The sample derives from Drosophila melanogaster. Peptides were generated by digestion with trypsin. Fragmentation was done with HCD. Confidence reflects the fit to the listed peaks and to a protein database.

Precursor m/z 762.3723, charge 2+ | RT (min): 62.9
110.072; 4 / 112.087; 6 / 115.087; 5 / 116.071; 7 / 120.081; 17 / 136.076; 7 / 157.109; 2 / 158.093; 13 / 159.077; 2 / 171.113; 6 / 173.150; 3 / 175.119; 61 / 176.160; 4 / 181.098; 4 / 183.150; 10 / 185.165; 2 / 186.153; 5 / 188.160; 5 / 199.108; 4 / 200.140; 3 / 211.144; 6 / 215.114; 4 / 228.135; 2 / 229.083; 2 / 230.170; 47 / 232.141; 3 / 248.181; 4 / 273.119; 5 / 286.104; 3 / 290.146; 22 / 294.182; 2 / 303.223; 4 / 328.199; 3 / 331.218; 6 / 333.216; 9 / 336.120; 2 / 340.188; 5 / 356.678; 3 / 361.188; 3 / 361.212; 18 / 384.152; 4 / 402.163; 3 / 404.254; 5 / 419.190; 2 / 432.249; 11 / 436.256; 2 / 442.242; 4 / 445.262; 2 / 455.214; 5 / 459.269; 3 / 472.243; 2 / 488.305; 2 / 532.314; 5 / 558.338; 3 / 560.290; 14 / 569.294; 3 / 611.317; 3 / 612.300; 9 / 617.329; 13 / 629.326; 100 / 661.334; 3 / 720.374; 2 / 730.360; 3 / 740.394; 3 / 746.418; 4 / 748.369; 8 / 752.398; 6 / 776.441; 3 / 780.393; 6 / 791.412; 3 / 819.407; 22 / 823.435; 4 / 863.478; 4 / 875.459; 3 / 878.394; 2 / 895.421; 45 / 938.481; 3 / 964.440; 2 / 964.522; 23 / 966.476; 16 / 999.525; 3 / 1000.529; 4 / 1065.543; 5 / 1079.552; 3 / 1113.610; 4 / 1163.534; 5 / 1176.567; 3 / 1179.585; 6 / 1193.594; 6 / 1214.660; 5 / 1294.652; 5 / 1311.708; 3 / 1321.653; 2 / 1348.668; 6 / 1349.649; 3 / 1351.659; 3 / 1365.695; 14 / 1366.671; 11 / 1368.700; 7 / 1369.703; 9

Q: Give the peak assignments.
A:
175.119  y1 +R
290.146  y2 +D
419.190  y3 +E
629.326  y5 +PL
964.440  y8 +GYD
1163.534  y10 +AQ
361.212  b1 +(tmt)-M
432.249  b2 +A
617.329  b4 +QG
780.393  b5 +Y
895.421  b6 +D
157.109  y1-H2O
158.093  y1-NH3
273.119  y2-NH3
402.163  y3-NH3
611.317  y5-H2O
612.300  y5-NH3
878.394  b6-NH3
333.216  a1
404.254  a2
532.314  a3
752.398  a5
183.150  internal PL-CO
211.144  internal PL
336.120  internal GYD
340.188  internal PLE
455.214  internal DPLE
112.087  Imm-R-NH3
136.076  Imm-Y
230.170  intact tag

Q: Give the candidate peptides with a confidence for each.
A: (tmt)-MAQGYDPLEDR (prob. 99%)

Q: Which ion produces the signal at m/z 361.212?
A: The ion b1 accounts for m/z 361.212: the first residue (M), charge 1+.

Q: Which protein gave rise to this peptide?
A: GH09380p1 (Dmel\CG42376, B7Z107), residues 74 to 84.